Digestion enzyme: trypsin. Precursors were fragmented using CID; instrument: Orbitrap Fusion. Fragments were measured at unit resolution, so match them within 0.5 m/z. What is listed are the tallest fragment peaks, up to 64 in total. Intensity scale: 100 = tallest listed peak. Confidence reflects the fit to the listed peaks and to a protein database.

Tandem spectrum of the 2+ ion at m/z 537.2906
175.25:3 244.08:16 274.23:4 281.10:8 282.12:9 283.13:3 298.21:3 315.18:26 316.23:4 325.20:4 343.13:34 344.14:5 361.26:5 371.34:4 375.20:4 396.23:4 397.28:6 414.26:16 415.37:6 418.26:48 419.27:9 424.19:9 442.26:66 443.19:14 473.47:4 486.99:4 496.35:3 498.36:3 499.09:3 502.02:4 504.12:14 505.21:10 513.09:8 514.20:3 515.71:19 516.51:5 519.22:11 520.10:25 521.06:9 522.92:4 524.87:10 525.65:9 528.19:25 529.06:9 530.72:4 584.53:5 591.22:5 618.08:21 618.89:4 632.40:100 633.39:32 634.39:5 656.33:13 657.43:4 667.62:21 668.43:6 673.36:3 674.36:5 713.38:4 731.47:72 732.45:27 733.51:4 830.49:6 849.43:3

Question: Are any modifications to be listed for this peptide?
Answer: No modification to report.

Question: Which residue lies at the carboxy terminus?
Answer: Arginine (R)

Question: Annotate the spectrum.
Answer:
175.25: y1
274.23: y2
361.26: y3
418.26: y4
632.40: y6
731.47: y7
830.49: y8
244.08: b3
343.13: b4
442.26: b5
656.33: b7
325.20: b4-H2O
424.19: b5-H2O
315.18: a4
414.26: a5
528.19: prec-H2O(2+)
419.27: y4 M+1
443.19: b5 M+1
633.39: y6 M+1
657.43: b7 M+1
732.45: y7 M+1

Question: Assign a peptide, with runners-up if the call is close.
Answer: AGDVVVDGSVR (0.99)

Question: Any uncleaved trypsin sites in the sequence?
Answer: Missed sites: 0.

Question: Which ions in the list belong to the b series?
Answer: b3, b4, b5 and b7.